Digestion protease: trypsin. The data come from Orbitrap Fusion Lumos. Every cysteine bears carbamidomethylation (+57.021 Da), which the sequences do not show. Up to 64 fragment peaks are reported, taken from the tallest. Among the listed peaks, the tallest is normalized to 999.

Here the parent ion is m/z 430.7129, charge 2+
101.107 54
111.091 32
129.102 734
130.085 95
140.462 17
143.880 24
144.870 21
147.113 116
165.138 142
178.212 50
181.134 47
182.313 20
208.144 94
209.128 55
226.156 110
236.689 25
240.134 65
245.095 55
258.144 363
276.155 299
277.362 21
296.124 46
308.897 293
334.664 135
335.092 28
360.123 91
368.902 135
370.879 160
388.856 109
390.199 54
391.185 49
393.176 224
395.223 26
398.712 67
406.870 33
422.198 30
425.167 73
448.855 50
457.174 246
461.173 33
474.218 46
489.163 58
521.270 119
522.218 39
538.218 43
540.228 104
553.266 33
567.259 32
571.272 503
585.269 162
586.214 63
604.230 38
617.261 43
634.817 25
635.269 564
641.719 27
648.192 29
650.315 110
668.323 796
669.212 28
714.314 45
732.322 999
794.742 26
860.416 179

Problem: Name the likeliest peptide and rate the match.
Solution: KPPM[Oxidation]DEK
Confidence: confident, 99%
Alternative assignments: none

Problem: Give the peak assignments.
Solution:
  147.11 y1 +K
  276.16 y2 +E
  391.19 y3 +D
  538.22 y4 +M[Oxidation]
  635.27 y5 +P
  732.32 y6 +P
  226.16 b2 +KP
  585.27 b5 +PM[Oxidation]D
  714.31 b6 +E
  129.10 y1-H2O
  130.09 y1-NH3
  258.14 y2-H2O
  474.22 y4-CH4SO
  571.27 y5-CH4SO
  617.26 y5-H2O
  668.32 y6-CH4SO
  208.14 b2-H2O
  209.13 b2-NH3
  521.27 b5-CH4SO
  567.26 b5-H2O
  650.32 b6-CH4SO
  101.11 a1
  398.71 precursor-CH4SO^2+
  422.20 precursor-NH3^2+
  860.42 precursor
  360.12 int. PM[Oxidation]D
  457.17 int. PPM[Oxidation]D
  489.16 int. PM[Oxidation]DE
  586.21 int. PPM[Oxidation]DE

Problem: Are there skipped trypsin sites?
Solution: It has none.

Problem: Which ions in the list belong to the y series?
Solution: y1, y2, y3, y4, y5 and y6.

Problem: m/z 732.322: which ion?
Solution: The peak at m/z 732.322 is the ion y6, which here means the last 6 residues (PPMDEK), charge 1+.